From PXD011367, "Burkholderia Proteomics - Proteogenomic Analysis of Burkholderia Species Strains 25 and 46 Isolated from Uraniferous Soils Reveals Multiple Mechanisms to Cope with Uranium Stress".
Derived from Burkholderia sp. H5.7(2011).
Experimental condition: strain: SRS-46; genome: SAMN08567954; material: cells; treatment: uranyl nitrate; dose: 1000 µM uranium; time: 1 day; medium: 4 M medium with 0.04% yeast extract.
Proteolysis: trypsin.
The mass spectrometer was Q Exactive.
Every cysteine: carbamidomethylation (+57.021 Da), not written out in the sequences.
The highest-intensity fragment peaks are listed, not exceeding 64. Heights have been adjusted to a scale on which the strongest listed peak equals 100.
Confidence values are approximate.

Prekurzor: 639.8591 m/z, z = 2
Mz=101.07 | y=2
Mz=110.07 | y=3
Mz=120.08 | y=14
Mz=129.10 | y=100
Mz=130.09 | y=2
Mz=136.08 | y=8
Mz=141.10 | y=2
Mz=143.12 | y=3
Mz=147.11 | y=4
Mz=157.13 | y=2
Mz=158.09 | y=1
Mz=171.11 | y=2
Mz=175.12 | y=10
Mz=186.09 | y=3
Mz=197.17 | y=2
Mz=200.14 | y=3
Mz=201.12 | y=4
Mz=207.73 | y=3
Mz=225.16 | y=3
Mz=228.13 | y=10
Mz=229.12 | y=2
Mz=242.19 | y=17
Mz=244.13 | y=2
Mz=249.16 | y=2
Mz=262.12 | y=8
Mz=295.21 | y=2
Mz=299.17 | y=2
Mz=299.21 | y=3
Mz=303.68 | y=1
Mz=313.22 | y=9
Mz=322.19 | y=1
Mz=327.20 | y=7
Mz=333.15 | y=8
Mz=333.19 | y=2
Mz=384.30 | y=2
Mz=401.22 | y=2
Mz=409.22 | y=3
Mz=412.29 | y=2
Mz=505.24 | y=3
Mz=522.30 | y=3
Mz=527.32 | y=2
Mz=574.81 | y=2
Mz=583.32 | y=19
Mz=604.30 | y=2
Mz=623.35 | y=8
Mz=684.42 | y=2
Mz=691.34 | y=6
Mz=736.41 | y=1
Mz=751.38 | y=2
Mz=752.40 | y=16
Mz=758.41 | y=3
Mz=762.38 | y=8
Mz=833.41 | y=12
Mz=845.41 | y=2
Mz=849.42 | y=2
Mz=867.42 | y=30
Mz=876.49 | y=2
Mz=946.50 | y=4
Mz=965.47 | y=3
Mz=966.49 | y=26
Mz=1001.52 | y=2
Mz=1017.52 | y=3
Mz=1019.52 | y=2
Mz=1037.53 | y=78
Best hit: LKAVDETLSFR, 0.99
Modified residues: none
Calculated monoisotopic mass: 1277.6980 Da
Precursor mass error: +4.5 ppm
Cleavages seen: 10 of 10
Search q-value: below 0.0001
Measured neutral mass: 1277.704 Da
Assignments:
175.12 y1 +R
322.19 y2 +F
409.22 y3 +S
522.30 y4 +L
623.35 y5 +T
752.40 y6 +E
867.42 y7 +D
966.49 y8 +V
1037.53 y9 +A
583.32 y10 2+ +K
242.19 b2 +LK
313.22 b3 +A
412.29 b4 +V
527.32 b5 +D
158.09 y1-NH3
849.42 y7-H2O
1019.52 y9-H2O
574.81 y10-NH3 2+
225.16 b2-NH3
295.21 b3-H2O
384.30 a4
143.12 int AV-CO
171.11 int AV
200.14 int KA
201.12 int LS
299.21 int KAV
120.08 F immonium